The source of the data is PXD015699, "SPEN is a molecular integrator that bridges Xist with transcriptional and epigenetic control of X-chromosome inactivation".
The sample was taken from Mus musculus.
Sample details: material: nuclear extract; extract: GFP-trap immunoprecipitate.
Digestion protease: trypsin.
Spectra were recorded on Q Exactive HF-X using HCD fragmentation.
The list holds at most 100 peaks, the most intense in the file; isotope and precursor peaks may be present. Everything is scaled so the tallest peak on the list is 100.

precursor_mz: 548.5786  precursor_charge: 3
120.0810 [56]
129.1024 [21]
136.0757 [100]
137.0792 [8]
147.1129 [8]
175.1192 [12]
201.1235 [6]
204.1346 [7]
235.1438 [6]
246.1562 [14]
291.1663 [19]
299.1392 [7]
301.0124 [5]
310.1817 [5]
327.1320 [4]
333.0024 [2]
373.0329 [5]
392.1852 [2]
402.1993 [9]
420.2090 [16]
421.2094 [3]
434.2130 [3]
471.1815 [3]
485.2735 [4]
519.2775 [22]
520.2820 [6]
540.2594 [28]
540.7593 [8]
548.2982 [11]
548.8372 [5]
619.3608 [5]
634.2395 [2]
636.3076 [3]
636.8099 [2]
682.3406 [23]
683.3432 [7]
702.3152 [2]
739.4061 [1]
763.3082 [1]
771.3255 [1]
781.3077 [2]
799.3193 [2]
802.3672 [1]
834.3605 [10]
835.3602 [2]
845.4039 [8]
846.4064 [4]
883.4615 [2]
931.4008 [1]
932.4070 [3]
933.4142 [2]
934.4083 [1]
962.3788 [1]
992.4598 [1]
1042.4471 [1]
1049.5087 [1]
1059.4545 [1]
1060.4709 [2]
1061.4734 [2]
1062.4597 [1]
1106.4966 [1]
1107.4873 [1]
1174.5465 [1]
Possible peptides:
#1 YSESAGGFYYVESGK (99%)
Mods: none
Calculated mass: 1642.7151 Da
Error: -0.7 ppm
Cleavages seen: 7 of 14
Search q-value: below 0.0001
From protein: Nuclear pore complex protein Nup160 (Nup160, Q9Z0W3)
Residues: 45-59
Species: Mus musculus
Order not shown by the fragments: Y1-F8
Interpreted peaks: 136.0757 -> Y immonium, 120.0810 -> F immonium, 682.3406 -> y6, 519.2775 -> y5, 129.1024 -> y1-H2O, 291.1663 -> y3, 420.2090 -> y4, 402.1993 -> y4-H2O, 147.1129 -> y1, 137.0792 -> Y immonium 13C, 845.4039 -> y7, 683.3432 -> y6 13C, 299.1392 -> int. YY-CO, 204.1346 -> y2, 520.2820 -> y5 13C, 846.4064 -> y7 13C, 327.1320 -> int. YY, 421.2094 -> y4 13C, 781.3077 -> b8-H2O, 799.3193 -> b8, 771.3255 -> a8